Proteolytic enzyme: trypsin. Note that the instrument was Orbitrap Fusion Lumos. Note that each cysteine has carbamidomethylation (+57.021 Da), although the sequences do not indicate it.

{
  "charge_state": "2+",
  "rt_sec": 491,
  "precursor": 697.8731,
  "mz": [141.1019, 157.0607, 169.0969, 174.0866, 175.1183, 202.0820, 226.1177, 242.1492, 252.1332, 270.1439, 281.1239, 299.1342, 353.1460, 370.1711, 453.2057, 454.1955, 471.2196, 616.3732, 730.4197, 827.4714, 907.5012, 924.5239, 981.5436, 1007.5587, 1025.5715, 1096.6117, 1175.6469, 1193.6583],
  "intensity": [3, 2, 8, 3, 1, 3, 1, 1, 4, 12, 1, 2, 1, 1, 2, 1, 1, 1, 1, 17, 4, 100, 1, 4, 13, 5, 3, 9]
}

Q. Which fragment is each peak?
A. 141.10 = internal-PA-28; 169.10 = internal-PA; 174.09 = a2; 175.12 = y1; 202.08 = b2; 252.13 = internal-PAT-18; 270.14 = internal-PAT; 281.12 = b3-18; 299.13 = b3; 353.15 = b4-17; 370.17 = b4; 453.21 = b5-18; 454.20 = b5-17; 471.22 = b5; 616.37 = y5; 730.42 = y6; 827.47 = y7; 907.50 = y8-17; 924.52 = y8; 1007.56 = y9-18; 1025.57 = y9; 1096.61 = y10; 1175.65 = y11-18; 1193.66 = y11

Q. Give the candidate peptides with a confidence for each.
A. NSPATPPNTLNLR - very strong, 99%

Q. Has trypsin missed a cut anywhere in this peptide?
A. It has none.

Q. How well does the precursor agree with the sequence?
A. Calculation gives m/z 697.8730, hence an error of +0.2 ppm.

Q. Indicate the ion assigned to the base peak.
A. Ion: y8. m/z: 924.5239. Corresponds to the last 8 residues (PPNTLNLR), charge 1+.